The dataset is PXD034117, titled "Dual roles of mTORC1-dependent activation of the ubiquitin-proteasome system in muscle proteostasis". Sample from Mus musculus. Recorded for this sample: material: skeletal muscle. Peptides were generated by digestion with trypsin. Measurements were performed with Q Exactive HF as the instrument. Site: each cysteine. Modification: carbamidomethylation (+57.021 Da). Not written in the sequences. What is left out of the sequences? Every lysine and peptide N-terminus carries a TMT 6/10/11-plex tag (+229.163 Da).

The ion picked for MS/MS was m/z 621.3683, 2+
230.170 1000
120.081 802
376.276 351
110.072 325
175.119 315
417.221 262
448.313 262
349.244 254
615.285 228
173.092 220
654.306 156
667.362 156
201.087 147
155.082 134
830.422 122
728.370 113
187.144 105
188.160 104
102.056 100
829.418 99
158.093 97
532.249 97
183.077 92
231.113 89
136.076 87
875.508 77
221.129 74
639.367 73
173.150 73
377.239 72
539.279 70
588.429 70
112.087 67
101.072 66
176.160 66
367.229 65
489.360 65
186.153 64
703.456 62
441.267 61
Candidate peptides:
1. HGDDVLK	99%
Mass error: +3.2 ppm; Explained intensity: 33%; Bond coverage: 5 of 6; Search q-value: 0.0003; Precursor neutral mass: 1240.722 Da; Order taken from the database: G2-D3
Labelled peaks:
376.276 → y1
489.360 → y2
588.429 → y3
703.456 → y4
875.508 → y6
367.229 → b1
539.279 → b3
654.306 → b4
110.072 → imm H
230.170 → intact tag